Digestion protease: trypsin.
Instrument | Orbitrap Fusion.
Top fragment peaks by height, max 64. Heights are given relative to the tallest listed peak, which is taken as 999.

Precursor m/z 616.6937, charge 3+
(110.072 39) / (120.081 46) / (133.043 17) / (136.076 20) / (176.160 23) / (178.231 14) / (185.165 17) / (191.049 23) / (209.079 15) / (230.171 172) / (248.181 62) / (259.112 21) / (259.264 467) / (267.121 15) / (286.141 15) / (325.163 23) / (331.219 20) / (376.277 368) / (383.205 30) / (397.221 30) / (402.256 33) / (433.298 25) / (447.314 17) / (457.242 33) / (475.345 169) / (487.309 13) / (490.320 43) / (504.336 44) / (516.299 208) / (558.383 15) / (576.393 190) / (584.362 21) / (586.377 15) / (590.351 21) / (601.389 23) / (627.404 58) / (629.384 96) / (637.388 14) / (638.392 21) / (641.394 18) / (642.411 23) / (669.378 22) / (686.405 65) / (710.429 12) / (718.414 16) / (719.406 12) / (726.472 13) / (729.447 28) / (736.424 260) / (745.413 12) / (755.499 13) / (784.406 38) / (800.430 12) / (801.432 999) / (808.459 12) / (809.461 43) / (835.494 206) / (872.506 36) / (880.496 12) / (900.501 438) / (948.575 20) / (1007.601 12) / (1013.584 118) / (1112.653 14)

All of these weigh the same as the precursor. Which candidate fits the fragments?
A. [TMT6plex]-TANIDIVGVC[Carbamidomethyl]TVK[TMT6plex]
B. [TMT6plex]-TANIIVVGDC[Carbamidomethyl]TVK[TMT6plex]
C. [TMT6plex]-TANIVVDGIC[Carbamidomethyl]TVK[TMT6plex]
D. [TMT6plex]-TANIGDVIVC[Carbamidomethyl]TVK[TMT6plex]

[TMT6plex]-TANIGDVIVC[Carbamidomethyl]TVK[TMT6plex], listed as D.

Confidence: 0.99
Fragment assignments:
m/z 133.043: imm(C(cam))
m/z 230.171: whole tag
m/z 286.141: internal IGD
m/z 331.219: b1
m/z 376.277: y1
m/z 402.256: b2
m/z 475.345: y2
m/z 516.299: b3
m/z 558.383: y3-H2O
m/z 576.393: y3
m/z 601.389: a4
m/z 629.384: b4
m/z 669.378: b5-NH3
m/z 686.405: b5
m/z 718.414: y4-H2O
m/z 736.424: y4
m/z 784.406: b6-NH3
m/z 801.432: b6
m/z 835.494: y5
m/z 872.506: a7
m/z 900.501: b7
m/z 948.575: y6
m/z 1013.584: b8
m/z 1112.653: b9